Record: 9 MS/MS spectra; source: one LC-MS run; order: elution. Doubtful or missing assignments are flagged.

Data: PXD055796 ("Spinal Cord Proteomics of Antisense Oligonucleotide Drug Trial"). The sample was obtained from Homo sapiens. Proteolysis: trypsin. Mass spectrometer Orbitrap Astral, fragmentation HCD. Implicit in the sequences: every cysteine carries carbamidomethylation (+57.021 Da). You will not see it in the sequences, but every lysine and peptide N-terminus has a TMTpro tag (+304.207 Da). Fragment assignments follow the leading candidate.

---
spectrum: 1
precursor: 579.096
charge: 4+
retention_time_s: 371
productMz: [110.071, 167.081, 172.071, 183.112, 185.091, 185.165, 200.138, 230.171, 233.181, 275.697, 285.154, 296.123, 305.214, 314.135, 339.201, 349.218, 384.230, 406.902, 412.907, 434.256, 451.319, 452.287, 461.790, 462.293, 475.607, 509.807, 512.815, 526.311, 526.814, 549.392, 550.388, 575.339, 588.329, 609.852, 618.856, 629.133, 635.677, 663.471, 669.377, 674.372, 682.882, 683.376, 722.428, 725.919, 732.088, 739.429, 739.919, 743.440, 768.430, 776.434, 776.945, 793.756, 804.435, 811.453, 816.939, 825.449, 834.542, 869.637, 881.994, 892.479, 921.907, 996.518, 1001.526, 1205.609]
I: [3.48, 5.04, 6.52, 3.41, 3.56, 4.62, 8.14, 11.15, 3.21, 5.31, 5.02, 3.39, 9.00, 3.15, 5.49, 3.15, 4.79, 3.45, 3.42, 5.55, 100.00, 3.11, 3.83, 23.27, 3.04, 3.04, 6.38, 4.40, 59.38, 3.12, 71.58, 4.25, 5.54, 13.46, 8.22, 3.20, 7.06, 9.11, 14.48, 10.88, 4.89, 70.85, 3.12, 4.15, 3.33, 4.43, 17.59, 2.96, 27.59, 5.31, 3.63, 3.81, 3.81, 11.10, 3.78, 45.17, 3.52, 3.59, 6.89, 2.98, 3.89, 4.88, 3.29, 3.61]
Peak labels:
y(1) 451.319
y(2) 550.388
b(7) 2+ 683.376
b(4) 2+ 526.814
b(10) 2+ 825.449
b(9) 2+ 768.430
b(3) 2+ 462.293
b(8) 2+ 739.919
b(6)-H2O 2+ 609.852
b(7)-H2O 2+ 674.372
y(3) 663.471
cleaved tag 305.214
b(6) 2+ 618.856
b(11) 2+ 881.994
internal GN 172.071
b(1) 434.256
y(2) 2+ 275.697
internal PS-H2O 167.081
internal IGN 285.154
b(5) 2+ 575.339
b(10)-NH3 2+ 816.939
internal PS 185.091
y(5) 834.542
internal EPS-H2O 296.123
internal EPS 314.135
Putative peptide: EGKEPSEIGNLVK at M+1, confident, 99%

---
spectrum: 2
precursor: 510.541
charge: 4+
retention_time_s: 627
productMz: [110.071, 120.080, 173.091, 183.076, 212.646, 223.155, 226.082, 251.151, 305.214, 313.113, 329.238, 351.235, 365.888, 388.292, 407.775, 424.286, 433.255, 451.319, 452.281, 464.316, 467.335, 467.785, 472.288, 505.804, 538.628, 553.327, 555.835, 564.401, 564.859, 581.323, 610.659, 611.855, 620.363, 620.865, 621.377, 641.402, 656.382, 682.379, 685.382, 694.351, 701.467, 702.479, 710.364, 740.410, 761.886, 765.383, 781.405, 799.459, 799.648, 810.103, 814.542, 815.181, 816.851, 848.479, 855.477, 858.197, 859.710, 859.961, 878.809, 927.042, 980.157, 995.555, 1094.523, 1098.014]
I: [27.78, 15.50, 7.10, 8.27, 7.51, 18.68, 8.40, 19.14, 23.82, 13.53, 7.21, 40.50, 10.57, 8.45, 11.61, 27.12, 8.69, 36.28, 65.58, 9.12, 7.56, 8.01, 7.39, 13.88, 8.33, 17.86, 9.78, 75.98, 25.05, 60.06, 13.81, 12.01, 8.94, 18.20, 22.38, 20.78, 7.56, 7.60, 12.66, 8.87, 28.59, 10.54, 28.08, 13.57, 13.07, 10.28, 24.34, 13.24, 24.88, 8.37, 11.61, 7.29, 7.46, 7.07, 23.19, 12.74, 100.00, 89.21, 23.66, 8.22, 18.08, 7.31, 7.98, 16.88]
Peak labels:
y(2) 564.401
b(1) 452.281
b(2) 581.323
y(3) 2+ 351.235
y(1) 451.319
y(3) 701.467
b(3) 710.364
Imm-H 110.071
a(1) 424.286
y(7) 2+ 564.859
b(4) 781.405
cleaved tag 305.214
internal LH 251.151
internal LH-CO 223.155
y(8)-NH3 2+ 620.865
a(2) 553.327
Imm-F 120.080
y(4) 2+ 407.775
y(4) 814.542
y(5) 2+ 464.316
y(8)-H2O 2+ 620.363
a(3) 682.379
y(9)-NH3 2+ 656.382
Putative peptide: FEEAENSLLHLK at M+1, confident, 99%

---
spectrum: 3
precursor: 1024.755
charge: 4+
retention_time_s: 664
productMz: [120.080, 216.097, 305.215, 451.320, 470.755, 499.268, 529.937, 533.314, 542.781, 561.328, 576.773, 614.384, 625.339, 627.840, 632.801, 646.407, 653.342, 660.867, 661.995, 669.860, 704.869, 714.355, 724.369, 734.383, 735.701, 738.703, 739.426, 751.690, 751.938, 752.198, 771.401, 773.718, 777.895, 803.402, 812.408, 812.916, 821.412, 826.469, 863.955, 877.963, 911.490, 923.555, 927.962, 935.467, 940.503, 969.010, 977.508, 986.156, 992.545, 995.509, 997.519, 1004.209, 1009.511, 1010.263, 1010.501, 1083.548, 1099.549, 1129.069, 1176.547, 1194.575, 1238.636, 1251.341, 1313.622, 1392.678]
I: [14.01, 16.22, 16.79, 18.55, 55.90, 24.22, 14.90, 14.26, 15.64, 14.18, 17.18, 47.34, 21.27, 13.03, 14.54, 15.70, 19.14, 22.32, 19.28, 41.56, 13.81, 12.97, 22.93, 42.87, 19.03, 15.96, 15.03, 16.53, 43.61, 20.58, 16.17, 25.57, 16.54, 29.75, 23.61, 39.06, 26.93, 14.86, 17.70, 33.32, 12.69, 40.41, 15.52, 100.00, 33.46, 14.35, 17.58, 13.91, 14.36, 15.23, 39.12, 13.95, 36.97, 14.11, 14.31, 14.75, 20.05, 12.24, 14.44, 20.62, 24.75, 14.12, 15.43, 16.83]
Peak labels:
y(6) 2+ 470.755
y(2) 614.384
y(7) 997.519
y(6) 940.503
y(7) 2+ 499.268
y(1) 451.320
cleaved tag 305.215
y(8) 2+ 542.781
b(4) 739.426
b(5) 826.469
Imm-F 120.080
Putative peptide: LAYSSAM[Oxidation]LSSAESSLDFSQSSSLLNGGSGPGGDYK at M+1, possible, 50% / LAYSSAM[Oxidation]LSSAESSLDFSQSSSLLN[Deamidated]GGSGPGGDYK, unlikely, 10%

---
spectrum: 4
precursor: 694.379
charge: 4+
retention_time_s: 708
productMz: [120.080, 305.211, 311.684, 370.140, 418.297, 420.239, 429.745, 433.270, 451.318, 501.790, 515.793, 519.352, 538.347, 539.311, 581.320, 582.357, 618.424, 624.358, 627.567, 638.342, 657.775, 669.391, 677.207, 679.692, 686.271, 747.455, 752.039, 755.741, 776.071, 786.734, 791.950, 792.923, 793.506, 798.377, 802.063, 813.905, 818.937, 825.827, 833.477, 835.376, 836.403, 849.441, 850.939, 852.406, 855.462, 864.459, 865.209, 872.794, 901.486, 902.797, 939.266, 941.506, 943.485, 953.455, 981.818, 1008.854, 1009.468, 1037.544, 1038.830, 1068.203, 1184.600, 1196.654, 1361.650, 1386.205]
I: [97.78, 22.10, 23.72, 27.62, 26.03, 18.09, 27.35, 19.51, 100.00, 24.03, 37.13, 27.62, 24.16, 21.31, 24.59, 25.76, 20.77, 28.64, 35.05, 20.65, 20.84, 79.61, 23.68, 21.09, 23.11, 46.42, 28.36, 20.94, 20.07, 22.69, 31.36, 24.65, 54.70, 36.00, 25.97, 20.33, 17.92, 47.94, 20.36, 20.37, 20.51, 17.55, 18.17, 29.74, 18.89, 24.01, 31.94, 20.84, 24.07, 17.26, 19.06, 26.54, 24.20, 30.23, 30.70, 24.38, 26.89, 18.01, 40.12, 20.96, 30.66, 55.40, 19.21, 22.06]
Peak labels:
y(1) 451.318
y(3) 669.391
b(4) 747.455
b(1) 418.297
y(2) 582.357
cleaved tag 305.211
y(14)-NH3 2+ 818.937
Putative peptide: LTVEEATASVSEGGGLQGISMK at M+2, probable, 90%

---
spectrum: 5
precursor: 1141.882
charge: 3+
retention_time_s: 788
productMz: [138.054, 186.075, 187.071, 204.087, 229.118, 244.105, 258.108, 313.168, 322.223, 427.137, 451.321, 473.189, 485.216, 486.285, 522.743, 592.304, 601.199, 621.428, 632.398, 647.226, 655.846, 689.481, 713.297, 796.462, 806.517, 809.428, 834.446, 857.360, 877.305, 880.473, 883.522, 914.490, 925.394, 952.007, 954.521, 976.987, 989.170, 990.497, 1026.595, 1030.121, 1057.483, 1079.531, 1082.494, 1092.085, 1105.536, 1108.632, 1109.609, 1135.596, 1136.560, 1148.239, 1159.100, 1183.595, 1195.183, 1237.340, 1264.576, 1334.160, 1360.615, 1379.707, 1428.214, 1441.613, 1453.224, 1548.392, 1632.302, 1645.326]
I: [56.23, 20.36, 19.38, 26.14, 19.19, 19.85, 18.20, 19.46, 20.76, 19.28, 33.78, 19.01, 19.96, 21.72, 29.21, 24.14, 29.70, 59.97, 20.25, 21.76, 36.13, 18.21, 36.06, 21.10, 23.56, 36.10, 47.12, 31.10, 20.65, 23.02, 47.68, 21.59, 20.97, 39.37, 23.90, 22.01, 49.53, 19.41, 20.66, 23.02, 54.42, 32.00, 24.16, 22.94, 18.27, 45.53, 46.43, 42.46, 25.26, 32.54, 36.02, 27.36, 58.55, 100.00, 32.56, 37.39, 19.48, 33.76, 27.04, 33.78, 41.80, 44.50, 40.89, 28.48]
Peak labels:
y(3) 621.428
y(5) 883.522
y(8) 1108.632
y(1) 451.321
b(10) 1441.613
b(6) 1082.494
Putative peptide: NM[Oxidation]NCIEMGGNPLENSGFEPGAFDGLK at M+1, probable, 85%

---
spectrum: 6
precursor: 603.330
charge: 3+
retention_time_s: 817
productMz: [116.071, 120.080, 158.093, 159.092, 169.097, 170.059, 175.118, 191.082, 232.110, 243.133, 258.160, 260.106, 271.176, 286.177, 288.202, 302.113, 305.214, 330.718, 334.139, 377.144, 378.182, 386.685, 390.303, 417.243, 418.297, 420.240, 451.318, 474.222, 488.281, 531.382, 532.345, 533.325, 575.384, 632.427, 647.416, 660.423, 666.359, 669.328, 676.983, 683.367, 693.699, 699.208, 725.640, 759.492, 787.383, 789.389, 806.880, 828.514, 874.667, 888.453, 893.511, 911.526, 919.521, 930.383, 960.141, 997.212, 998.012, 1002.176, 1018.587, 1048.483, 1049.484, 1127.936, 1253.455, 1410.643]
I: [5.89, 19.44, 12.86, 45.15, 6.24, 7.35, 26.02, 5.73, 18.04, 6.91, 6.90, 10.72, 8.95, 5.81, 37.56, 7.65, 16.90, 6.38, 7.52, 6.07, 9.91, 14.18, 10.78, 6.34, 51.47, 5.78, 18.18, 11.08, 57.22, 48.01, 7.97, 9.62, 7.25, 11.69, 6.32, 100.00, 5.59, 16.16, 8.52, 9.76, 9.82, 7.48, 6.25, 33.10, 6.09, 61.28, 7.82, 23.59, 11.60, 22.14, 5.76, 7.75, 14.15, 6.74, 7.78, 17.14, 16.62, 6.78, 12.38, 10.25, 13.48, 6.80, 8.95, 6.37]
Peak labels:
b(3) 660.423
y(6) 789.389
y(4) 488.281
b(1) 418.297
b(2) 531.382
Imm-W 159.092
y(2) 288.202
b(4) 759.492
y(1) 175.118
y(7) 888.453
internal VC-CO 232.110
cleaved tag 305.214
y(6)-NH3 2+ 386.685
b(5) 919.521
y(8) 13C 1049.484
y(1)-NH3 158.093
b(6) 1018.587
a(3) 632.427
a(1) 390.303
internal VC 260.106
y(8) 1048.483
y(2)-NH3 271.176
internal WD 302.113
internal LE 243.133
y(3) 417.243
Putative peptide: ILEVCVWDAELR at M+1, confident, 99%

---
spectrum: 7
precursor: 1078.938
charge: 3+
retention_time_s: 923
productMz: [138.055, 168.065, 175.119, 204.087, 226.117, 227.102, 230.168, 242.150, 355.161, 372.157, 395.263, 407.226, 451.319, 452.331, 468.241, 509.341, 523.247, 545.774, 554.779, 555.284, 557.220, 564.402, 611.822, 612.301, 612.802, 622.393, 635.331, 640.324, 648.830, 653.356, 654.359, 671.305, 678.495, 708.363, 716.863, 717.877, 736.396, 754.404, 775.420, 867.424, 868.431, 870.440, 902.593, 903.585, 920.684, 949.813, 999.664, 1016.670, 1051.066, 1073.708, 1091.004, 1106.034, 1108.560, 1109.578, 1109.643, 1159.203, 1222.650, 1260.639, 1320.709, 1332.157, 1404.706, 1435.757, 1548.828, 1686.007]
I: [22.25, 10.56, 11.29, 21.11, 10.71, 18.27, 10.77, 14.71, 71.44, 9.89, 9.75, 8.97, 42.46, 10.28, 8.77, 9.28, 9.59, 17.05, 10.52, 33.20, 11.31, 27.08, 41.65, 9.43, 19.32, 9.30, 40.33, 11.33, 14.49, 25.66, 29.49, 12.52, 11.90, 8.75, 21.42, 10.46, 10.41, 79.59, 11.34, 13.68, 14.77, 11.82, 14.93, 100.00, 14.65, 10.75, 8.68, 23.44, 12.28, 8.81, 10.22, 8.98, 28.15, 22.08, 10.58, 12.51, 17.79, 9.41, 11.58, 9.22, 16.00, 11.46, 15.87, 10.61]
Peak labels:
y(5) 903.585
b(4) 754.404
internal PQE 355.161
y(1) 451.319
b(3) 13C 654.359
b(7) 1108.560
y(2) 564.402
b(3) 653.356
y(6) 1016.670
b(9) 1320.709
internal PDSEQ 557.220
b(4)-H2O 736.396
internal PQEI 468.241
Putative peptide: NAYTPQEIVGGIPDSEQLLPELLK at M+2, probable, 90%

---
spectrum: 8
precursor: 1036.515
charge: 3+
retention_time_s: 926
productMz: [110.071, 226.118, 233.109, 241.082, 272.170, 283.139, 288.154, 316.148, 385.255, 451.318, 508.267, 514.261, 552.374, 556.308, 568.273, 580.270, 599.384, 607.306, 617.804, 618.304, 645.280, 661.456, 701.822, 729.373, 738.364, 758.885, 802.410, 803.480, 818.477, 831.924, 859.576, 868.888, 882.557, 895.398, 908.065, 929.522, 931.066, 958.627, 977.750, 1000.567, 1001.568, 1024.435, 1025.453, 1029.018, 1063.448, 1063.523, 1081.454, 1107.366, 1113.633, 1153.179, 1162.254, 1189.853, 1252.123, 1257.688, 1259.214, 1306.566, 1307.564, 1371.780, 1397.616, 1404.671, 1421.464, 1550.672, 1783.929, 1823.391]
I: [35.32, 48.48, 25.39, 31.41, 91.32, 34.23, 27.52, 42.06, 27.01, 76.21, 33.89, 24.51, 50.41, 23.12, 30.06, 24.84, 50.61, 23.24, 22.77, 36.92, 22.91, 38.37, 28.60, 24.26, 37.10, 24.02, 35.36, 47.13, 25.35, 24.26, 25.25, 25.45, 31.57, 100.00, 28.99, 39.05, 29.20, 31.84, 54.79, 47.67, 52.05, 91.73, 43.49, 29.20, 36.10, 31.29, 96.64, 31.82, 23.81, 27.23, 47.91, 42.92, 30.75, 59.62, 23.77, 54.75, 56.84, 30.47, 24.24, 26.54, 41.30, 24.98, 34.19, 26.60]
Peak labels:
b(4) 895.398
b(6) 1081.454
b(5) 1024.435
y(2) 272.170
y(12) 1257.688
b(8) 13C 1307.564
b(8) 1306.566
y(9) 13C 1001.568
y(5) 599.384
y(9) 1000.567
y(8) 929.522
a(3) 738.364
b(6)-H2O 1063.448
internal GPQ 283.139
internal PQLDN 568.273
internal SIS 288.154
y(3) 385.255
b(2) 580.270
y(10) 1113.633
Putative peptide: DCWEEGPQLDNSISGLAACVLTLPR at M+2, confident, 98%

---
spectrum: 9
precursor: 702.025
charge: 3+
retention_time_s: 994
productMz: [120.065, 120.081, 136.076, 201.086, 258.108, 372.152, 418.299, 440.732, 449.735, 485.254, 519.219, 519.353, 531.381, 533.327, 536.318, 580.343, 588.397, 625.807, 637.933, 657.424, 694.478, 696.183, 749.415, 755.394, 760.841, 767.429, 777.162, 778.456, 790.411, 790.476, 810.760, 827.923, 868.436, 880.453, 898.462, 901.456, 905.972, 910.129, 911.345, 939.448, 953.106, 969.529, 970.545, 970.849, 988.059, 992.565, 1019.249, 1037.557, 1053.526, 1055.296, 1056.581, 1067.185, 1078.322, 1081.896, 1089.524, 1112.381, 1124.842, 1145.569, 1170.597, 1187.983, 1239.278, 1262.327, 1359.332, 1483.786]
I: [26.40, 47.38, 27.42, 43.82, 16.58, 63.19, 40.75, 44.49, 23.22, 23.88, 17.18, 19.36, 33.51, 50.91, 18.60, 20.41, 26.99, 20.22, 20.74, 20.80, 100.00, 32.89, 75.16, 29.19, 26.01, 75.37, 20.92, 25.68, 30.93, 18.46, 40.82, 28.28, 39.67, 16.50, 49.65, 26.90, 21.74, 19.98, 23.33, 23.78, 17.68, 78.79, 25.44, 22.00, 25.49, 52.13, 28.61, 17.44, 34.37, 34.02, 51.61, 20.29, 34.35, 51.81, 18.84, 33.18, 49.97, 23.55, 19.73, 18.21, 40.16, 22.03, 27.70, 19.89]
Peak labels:
b(4) 767.429
b(4)-H2O 749.415
b(2) 533.327
b(5) 898.462
Imm-F 120.081
b(1) 418.299
y(1) 120.065
b(5)-H2O 880.453
Putative peptide: LDFSMAEALNQEFLAT, likely, 80%